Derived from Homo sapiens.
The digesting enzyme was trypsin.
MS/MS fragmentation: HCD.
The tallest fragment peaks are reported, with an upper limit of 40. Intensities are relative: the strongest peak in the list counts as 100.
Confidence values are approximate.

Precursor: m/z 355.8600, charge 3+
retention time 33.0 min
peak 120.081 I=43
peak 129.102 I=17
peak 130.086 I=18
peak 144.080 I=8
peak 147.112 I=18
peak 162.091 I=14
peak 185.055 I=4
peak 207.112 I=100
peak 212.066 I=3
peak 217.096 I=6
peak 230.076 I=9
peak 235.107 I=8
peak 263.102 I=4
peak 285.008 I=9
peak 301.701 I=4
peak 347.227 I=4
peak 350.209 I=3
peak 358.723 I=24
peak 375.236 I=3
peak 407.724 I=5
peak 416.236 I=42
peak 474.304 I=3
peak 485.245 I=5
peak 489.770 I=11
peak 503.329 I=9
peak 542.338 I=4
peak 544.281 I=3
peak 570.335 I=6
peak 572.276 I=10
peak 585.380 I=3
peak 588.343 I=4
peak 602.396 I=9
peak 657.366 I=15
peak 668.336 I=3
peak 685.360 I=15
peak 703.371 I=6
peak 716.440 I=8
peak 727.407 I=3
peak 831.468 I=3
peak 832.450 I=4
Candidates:
#1 SFDNVRSLK (99%)
Modifications: none; Theoretical neutral mass: 1064.5615 Da; Mass error: -3.1 ppm; Share of listed intensity explained: 75%; Protein: Beta-crystallin A3 (CRYBA1, P05813); Taxon: Homo sapiens; Measured neutral mass: 1064.558 Da; Order not shown by the fragments: S7-L8
Assignments: 120.08 is Imm-F | 129.10 is y1-18 | 130.09 is y1-17 | 147.11 is y1 | 207.11 is a2 | 217.10 is b2-18 | 230.08 is int. DN | 235.11 is b2 | 263.10 is int. FD | 301.70 is y5(2+) | 347.23 is y3 | 350.21 is y6-17(2+) | 358.72 is y6(2+) | 407.72 is y7-17(2+) | 416.24 is y7(2+) | 485.25 is int. DNVR | 489.77 is y8(2+) | 503.33 is y4 | 602.40 is y5 | 716.44 is y6 | 831.47 is y7